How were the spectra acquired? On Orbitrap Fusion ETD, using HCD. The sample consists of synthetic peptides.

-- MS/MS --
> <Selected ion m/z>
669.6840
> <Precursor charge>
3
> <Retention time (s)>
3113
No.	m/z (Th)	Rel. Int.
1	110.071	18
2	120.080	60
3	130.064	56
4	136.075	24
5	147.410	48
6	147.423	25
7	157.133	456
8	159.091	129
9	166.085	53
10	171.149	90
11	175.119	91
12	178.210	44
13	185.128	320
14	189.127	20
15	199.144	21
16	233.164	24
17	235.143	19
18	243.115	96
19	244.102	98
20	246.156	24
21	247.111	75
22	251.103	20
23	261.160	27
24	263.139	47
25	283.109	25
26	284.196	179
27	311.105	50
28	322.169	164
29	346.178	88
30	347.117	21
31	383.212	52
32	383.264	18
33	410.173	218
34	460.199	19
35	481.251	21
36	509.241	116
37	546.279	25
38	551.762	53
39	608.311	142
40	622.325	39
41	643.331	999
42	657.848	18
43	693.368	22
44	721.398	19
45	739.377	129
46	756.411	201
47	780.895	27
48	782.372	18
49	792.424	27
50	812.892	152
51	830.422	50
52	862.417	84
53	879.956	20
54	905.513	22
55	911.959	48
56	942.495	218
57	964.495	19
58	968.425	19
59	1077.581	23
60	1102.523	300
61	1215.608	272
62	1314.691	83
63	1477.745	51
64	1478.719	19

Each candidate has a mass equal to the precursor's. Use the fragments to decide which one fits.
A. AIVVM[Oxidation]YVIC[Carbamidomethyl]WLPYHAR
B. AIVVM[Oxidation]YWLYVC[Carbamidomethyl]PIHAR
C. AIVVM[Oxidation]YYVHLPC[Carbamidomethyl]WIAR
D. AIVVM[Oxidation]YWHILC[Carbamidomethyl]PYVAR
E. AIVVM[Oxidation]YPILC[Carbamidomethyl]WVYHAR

Answer: A

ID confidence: secure
Peak assignments:
y1 175.12
y2 246.16
y3 383.21
y4 546.28
y5 643.33
y5++ 322.17
y6 756.41
y7 942.50
y8 1102.52
y8++ 551.76
y9 1215.61
y9++ 608.31
y10 1314.69
y10++ 657.85
y11 1477.75
y11++ 739.38
y12++ 812.89
y13++ 862.42
y14++ 911.96
b2 185.13
b3 284.20
b4 383.26
b6 693.37
b7 792.42
b8 905.51
y12-CH4SO++ 780.90
y13-CH4SO++ 830.42
y14-CH4SO++ 879.96
a2 157.13
internal VV-CO 171.15
internal VV 199.14
internal YV-CO 235.14
internal VM[Oxidation] 247.11
internal YV 263.14
internal M[Oxidation]Y-CO 283.11
internal M[Oxidation]Y 311.11
internal VVM[Oxidation] 346.18
internal C[Carbamidomethyl]W 347.12
internal VM[Oxidation]Y 410.17
internal IC[Carbamidomethyl]W 460.20
internal VVM[Oxidation]Y 509.24
imm. H 110.07
imm. Y 136.08
imm. W 159.09